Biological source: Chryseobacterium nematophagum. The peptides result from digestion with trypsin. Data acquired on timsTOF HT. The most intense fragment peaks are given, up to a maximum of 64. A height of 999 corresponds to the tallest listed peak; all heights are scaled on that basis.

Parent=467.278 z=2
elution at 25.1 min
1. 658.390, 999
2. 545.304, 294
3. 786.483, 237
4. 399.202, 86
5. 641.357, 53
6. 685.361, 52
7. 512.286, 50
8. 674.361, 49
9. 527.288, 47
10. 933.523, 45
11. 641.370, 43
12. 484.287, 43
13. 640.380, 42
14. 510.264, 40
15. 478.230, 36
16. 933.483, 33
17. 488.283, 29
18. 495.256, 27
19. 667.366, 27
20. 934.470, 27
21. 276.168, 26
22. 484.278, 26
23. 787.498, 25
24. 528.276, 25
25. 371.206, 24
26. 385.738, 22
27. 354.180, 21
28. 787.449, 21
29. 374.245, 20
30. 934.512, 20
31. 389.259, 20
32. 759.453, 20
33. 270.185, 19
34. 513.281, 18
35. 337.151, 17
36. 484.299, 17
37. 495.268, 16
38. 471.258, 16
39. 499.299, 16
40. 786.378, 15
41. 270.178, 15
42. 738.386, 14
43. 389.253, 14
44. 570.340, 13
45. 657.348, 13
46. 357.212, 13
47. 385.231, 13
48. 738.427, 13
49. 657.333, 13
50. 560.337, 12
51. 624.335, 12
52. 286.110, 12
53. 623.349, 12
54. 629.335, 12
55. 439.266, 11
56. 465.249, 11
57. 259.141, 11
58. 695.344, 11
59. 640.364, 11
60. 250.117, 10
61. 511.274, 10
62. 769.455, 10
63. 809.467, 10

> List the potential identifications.
FKLGNNLK (secure, 99%)

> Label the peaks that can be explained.
374.245: y3 | 488.283: y4 | 545.304: y5 | 658.390: y6 | 786.483: y7 | 276.168: b2 | 389.253: b3 | 674.361: b6 | 787.449: b7 | 357.212: y3-NH3 | 471.258: y4-NH3 | 528.276: y5-NH3 | 641.357: y6-NH3 | 769.455: y7-NH3 | 385.231: y7-NH3 2+ | 259.141: b2-NH3 | 657.333: b6-NH3 | 759.453: a7

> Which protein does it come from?
T9SS C-terminal target domain-containing protein (D1632_14900, A0A3M7L9F9), residues 263 to 270.

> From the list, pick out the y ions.
y3, y4, y5, y6 and y7.

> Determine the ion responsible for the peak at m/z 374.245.
m/z 374.245 represents y3, namely the last 3 residues (NLK), charge 1+.